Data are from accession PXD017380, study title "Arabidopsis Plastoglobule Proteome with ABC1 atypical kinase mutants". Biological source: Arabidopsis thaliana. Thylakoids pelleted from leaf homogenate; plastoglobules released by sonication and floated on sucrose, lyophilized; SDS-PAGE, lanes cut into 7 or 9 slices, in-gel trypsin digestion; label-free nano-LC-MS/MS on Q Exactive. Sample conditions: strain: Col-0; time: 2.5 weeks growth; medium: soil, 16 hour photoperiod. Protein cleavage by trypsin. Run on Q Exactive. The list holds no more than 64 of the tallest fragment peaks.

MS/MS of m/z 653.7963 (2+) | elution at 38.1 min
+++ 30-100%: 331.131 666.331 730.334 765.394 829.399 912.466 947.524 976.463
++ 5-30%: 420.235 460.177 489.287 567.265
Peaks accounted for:
| m/z | ion |
|---|---|
| 331.131 | b3 |
| 420.235 | y4 |
| 460.177 | b4-H2O |
| 567.265 | y5 |
| 666.331 | y6-CH4SO |
| 730.334 | y6 |
| 829.399 | y7 |
| 912.466 | y8-CH4SO |
| 976.463 | y8 |
Possible peptides:
1. DNTFVYM(ox)CGLK: 99%
Elemental formula: C57H87N13O18S2
Monoisotopic mass: 1305.5733 Da
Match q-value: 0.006
Observed mass: 1305.578 Da